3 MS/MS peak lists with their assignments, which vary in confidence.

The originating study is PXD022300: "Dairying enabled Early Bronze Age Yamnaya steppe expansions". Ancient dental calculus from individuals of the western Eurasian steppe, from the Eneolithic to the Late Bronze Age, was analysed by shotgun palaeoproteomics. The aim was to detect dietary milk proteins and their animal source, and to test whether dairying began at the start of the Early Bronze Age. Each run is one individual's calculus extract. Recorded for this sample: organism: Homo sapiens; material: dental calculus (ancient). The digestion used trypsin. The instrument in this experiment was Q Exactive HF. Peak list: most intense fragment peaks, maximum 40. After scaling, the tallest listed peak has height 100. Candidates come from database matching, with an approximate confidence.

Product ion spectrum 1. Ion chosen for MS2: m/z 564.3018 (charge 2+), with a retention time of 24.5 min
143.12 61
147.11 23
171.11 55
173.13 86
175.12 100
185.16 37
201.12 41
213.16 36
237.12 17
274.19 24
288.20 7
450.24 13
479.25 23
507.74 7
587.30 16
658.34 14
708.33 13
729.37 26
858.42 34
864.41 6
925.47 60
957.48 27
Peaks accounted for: 143.12 a2+ | 171.11 b2+ | 175.12 y1+ | 450.24 y4+ | 479.25 y9++ | 587.30 y5+ | 658.34 y6+ | 729.37 y7+ | 858.42 y8+ | 957.48 y9+
First choice: AVVEAAHAFGR
Probability correct: 99%
Other contenders: none close

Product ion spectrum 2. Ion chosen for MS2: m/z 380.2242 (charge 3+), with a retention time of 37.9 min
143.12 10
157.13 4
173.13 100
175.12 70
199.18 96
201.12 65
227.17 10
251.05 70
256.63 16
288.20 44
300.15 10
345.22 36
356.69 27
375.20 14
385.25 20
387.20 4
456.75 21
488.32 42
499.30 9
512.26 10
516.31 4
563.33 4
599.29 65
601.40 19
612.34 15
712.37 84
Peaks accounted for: 175.12 y1+ | 199.18 a2+ | 227.17 b2+ | 256.63 y4++ | 300.15 y5++ | 356.69 y6++ | 456.75 y8++ | 512.26 y4+ | 599.29 y5+ | 712.37 y6+
First choice: ILLSLSYSSR
Probability correct: 80%
Other contenders: none close

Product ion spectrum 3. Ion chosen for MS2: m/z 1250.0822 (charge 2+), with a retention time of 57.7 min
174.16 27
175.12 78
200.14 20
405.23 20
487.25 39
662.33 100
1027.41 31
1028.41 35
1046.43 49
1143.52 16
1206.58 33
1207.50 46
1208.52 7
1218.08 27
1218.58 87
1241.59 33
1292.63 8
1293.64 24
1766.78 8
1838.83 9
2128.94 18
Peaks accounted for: 175.12 y1+ | 405.23 y3+ | 487.25 b5+ | 662.33 y6+ | 1143.52 y10-CH4SO+ | 1292.63 b12+ | 1766.78 y15+
First choice: TAAKDFVTTEVEPM[+15.9949]WDAADVMR
Probability correct: 90%
Other contenders: none close